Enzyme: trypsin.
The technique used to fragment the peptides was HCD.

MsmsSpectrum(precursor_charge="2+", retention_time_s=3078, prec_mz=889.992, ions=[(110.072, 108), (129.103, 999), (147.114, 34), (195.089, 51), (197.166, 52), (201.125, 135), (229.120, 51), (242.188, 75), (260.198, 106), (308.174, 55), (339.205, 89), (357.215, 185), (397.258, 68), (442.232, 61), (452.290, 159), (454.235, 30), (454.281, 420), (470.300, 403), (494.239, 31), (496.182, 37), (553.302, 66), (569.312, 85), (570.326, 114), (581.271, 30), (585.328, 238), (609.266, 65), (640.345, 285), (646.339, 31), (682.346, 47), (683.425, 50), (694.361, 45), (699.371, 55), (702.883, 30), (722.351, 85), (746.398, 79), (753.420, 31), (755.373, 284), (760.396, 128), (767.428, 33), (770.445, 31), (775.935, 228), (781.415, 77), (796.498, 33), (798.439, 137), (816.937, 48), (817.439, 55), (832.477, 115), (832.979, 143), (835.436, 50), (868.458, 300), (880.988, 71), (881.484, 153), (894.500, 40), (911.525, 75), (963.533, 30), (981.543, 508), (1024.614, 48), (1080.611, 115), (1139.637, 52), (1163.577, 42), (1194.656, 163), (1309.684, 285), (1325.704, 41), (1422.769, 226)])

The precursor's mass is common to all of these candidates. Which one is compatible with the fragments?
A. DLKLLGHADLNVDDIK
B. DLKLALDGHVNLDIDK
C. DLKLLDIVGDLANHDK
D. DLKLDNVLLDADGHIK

Answer: D (DLKLDNVLLDADGHIK). Matched b and y ions: 13 for A, 11 for B, 9 for C and 28 for D.

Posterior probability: 99%
Identified fragments:
129.10 → y1-18
981.54 → y9
454.28 → y4
470.30 → b4
868.46 → y8
1309.68 → y12
640.35 → y6
755.37 → y7
585.33 → b5
775.94 → y14^2
1422.77 → y13
357.22 → b3
1194.66 → y11
452.29 → b4-18
881.48 → prec-17^2
832.98 → y15^2 iso1
798.44 → b7
201.13 → a2
760.40 → b14^2
1080.61 → y10
832.48 → y15^2
570.33 → b10^2
110.07 → immonium H
260.20 → y2
339.21 → b3-18
569.31 → y5
781.42 → b7-17
242.19 → y2-18
911.53 → b8
880.99 → prec-18^2
397.26 → y3
442.23 → int(LDNV)
308.17 → int(GHI)
817.44 → b15^2 iso1
699.37 → b6
1139.64 → b10
195.09 → int(GH)
229.12 → b2
816.94 → b15^2
1024.61 → b9
682.35 → b6-17
1325.70 → b12
894.50 → b8-17
147.11 → y1
767.43 → y14-17^2
770.45 → a7
646.34 → y12-18^2
963.53 → y9-18
702.88 → y13-18^2